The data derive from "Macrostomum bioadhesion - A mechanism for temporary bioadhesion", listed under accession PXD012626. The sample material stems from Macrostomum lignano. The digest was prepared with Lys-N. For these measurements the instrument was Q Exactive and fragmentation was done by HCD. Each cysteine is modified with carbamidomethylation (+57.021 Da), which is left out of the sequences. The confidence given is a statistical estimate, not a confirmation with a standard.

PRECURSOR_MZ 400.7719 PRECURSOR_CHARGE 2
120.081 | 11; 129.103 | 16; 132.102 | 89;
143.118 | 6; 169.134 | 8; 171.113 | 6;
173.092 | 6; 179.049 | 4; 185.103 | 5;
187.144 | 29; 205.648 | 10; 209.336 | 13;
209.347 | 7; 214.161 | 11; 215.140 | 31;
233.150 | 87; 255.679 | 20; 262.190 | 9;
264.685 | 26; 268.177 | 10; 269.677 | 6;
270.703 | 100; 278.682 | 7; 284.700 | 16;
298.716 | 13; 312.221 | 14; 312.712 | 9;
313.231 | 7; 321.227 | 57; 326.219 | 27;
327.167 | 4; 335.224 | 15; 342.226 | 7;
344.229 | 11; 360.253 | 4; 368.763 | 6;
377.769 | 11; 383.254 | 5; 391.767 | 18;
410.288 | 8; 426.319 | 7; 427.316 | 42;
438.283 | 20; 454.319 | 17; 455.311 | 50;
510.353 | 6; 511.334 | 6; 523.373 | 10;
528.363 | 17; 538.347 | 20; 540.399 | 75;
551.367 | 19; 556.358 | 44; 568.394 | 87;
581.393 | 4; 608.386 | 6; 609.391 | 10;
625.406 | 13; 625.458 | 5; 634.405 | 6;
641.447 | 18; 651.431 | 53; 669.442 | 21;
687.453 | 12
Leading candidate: KRGILTL - 95%
PTMs: none
Cleavages seen: 4 of 6
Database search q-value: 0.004
Observed mass: 799.529 Da
Residues the ladder does not order: K1-G3
Peak identities: y1 (132.102) | int. GI-28 (143.118) | int. GI (171.113) | y2-18 (215.140) | y2 (233.150) | b2-17 (268.177) | b5^2+ (284.700) | b6-18^2+ (326.219) | b6^2+ (335.224) | b3 (342.226) | parent-18^2+ (391.767) | a4 (427.316) | b4-17 (438.283) | b4 (455.311) | a5 (540.399) | b5-17 (551.367) | b5 (568.394) | a6 (641.447) | b6-18 (651.431) | b6 (669.442)